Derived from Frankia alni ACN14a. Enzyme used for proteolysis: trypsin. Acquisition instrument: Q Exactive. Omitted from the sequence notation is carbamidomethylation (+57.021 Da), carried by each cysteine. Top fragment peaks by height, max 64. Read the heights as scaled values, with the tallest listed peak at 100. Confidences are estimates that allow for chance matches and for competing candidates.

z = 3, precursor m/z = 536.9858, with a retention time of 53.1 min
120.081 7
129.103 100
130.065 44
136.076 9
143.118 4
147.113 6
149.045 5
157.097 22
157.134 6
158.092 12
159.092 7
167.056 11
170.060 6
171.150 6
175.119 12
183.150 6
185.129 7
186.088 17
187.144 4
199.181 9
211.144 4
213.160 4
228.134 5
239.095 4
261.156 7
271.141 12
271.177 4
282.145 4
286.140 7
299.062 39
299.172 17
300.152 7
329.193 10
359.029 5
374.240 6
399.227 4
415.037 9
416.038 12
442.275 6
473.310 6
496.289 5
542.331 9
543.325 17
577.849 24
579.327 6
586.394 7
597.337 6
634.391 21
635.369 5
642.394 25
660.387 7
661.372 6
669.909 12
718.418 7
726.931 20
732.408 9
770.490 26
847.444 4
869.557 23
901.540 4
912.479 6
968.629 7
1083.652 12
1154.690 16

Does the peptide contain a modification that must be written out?
No.

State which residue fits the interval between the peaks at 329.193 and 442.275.
The gap amounts to 113.082; the matching residue is leucine or isoleucine (L/I) at residue mass 113.084.

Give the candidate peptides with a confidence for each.
  GVNALADVVKVTIGPR, probability 0.99

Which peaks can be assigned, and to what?
129.103 a2, 157.097 b2, 157.134 internal AL-28, 158.092 y1-17, 175.119 y1, 185.129 internal AL, 186.088 internal NA, 271.141 b3, 286.140 internal ADV, 299.172 internal NAL, 329.193 y3, 399.227 internal LADV, 442.275 y4, 542.331 y10^2, 543.325 y5, 577.849 y11^2, 634.391 y12^2, 642.394 y6, 660.387 b14-18^2, 669.909 y13^2, 718.418 y14-17^2, 726.931 y14^2, 770.490 y7, 869.557 y8, 968.629 y9, 1083.652 y10, 1154.690 y11

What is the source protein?
Chaperonin GroEL 1 (groEL1, Q0RRL9), residues 18 to 33.

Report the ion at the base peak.
m/z 129.103 = a2; the first 2 residues (GV), charge 1+, minus CO.